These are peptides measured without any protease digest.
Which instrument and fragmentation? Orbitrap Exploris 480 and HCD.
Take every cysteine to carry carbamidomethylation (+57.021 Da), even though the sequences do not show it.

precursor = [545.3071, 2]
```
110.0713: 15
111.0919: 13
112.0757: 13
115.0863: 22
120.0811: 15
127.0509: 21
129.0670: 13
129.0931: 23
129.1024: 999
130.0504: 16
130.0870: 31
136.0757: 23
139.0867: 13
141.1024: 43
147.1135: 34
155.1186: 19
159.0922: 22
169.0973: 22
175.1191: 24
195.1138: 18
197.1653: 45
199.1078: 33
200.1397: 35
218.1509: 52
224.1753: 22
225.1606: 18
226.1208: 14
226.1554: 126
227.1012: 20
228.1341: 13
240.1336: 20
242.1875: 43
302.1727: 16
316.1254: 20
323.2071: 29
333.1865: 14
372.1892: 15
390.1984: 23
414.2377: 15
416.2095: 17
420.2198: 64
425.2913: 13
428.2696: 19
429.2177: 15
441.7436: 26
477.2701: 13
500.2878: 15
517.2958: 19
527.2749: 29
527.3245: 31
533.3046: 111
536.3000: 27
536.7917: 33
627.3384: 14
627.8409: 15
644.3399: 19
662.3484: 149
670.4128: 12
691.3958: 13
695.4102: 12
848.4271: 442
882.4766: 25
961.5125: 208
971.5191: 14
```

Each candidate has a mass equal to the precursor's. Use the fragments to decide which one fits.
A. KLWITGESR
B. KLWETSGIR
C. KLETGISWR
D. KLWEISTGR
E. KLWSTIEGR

D, sequence KLWEISTGR. b and y ions that find a matching peak: 6 for A, 7 for B, 4 for C, 9 for D and 6 for E.

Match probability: 99%
Peak labels: y1 +R (175.1191), y3 +TG (333.1865), y4 +S (420.2198), y5 +I (533.3046), y6 +E (662.3484), y7 +W (848.4271), y8 +L (961.5125), b2 +KL (242.1875), b3 +W (428.2696), y6-H2O (644.3399), b2-H2O (224.1753), b2-NH3 (225.1606), p-H2O++ (536.3000), p-NH3++ (536.7917), internal-IST (302.1727), immonium W (159.0922)